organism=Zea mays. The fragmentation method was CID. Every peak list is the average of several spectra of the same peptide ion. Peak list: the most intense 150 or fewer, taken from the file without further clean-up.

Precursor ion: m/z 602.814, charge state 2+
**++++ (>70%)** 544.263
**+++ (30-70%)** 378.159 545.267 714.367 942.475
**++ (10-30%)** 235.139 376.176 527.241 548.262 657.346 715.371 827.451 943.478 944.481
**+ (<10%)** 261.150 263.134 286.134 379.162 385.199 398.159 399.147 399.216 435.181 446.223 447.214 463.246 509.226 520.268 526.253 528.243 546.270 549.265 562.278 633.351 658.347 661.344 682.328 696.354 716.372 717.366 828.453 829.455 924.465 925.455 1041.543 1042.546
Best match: YVDIGIPAN(deam)NK [probable]
Mods: deamidation on N9
Chemical formula: C54H85N13O18
Explained intensity: 92%
Bonds covered: 9 of 10
Peak labels: 235.139 is a2, 261.150 is y2, 263.134 is b2, 286.134 is internal DIG, 376.176 is y3, 378.159 is b3, 379.162 is b3 isotope, 385.199 is internal VDIG, 398.159 is internal PAN(deam)N, 399.216 is internal DIGI, 447.214 is y4, 520.268 is a5, 527.241 is y5-NH3, 528.243 is y5-NH3 isotope, 544.263 is y5, 545.267 is y5 isotope, 546.270 is y5 2nd isotope, 548.262 is b5, 549.265 is b5 isotope, 633.351 is a6, 657.346 is y6, 658.347 is y6 isotope, 661.344 is b6, 714.367 is y7, 715.371 is y7 isotope, 716.372 is y7 2nd isotope, 827.451 is y8, 828.453 is y8 isotope, 829.455 is y8 2nd isotope, 924.465 is y9-H2O, 925.455 is y9-NH3, 942.475 is y9, 943.478 is y9 isotope, 944.481 is y9 2nd isotope, 1041.543 is y10, 1042.546 is y10 isotope